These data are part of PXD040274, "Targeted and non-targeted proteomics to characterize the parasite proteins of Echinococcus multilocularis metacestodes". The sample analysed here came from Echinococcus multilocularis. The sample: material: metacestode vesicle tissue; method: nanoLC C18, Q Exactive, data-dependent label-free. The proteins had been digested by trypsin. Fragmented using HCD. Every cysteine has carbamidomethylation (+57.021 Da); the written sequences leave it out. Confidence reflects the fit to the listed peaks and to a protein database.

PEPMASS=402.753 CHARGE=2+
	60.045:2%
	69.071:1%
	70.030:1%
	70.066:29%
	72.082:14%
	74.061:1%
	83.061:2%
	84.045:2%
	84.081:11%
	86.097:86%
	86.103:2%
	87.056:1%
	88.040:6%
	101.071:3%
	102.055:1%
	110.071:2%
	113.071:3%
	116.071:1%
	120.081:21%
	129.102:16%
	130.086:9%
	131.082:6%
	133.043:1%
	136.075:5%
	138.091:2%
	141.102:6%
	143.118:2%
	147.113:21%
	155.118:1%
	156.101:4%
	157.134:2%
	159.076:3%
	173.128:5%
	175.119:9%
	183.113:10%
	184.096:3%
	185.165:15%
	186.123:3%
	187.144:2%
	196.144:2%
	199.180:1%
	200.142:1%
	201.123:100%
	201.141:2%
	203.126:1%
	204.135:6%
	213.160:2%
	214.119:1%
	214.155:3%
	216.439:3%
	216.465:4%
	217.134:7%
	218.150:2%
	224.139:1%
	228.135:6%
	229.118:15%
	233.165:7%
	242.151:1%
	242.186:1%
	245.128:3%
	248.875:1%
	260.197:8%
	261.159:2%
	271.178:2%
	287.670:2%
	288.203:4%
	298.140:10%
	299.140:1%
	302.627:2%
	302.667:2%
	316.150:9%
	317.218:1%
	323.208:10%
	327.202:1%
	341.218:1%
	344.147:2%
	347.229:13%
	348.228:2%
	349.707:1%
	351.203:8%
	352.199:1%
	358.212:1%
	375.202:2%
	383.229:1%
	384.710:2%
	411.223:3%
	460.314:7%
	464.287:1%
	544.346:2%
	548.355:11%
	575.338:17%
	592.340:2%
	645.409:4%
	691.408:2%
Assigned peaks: y1 +K (147.113), y2 +G (204.135), y3 +F (351.203), y4 +I (464.287), y5 +Q (592.340), y6 +V (691.408), b2 +LV (213.160), b3 +Q (341.218), y1-H2O (129.102), y1-NH3 (130.086), y2-H2O (186.123), b3-H2O (323.208), a2 (185.165), Imm-V (72.082), Imm-Q-NH3 (84.045), Imm-K-NH3 (84.081), Imm-L/I (86.097), Imm-Q (101.071), Imm-F (120.081)
Putative peptide: LVQIFGK
Confidence in the match: 99%
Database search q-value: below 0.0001 | From protein: Intersectin 2 (EmuJ_000513400, A0A068Y3U7) | Stretches of unproven order: none
Likely co-fragmented peptide: DLDISIK, 2+, precursor 402.23. Ions: b2 (229.118), y2 (260.197), b3 (344.147), y3 (347.229), y4 (460.314), y5 (575.338)